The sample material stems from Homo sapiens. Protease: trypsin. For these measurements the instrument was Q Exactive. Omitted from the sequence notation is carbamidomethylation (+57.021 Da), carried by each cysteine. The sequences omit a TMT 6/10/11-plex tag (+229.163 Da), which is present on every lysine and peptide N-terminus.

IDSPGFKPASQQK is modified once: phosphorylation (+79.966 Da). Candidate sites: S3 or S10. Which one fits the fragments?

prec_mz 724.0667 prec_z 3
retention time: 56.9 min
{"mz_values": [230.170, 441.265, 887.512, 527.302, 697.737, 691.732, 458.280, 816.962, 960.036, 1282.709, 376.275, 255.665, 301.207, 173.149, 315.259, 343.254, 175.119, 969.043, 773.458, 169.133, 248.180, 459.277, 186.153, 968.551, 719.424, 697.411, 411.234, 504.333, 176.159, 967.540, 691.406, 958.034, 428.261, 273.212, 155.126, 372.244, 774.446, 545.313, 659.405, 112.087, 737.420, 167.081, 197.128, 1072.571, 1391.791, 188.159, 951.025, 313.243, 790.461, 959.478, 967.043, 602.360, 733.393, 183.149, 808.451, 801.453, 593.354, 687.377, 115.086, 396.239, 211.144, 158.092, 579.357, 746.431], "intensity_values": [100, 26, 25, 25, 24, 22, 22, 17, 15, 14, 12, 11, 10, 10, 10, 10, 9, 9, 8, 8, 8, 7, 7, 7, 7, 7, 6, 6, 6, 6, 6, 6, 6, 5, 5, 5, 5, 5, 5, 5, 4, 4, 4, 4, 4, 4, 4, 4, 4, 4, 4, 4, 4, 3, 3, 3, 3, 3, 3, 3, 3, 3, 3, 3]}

The ion evidence from y4 at 719.424, y10²⁺ at 773.458 and y6 at 887.512 matches a modified S3 and not a modification on S10. The modification sits at S3, so the peptide is IDS(ph)PGFKPASQQK.

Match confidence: 99%
Matched peaks:
230.17,tag ion
315.26,a1
343.25,b1
376.28,y1
458.28,b2
504.33,y2
527.30,b3-H3PO4
593.35,b7-H3PO4²⁺
659.41,internal PGFK
691.41,prec-H3PO4³⁺
719.42,y4
773.46,y10²⁺
790.46,y5
887.51,y6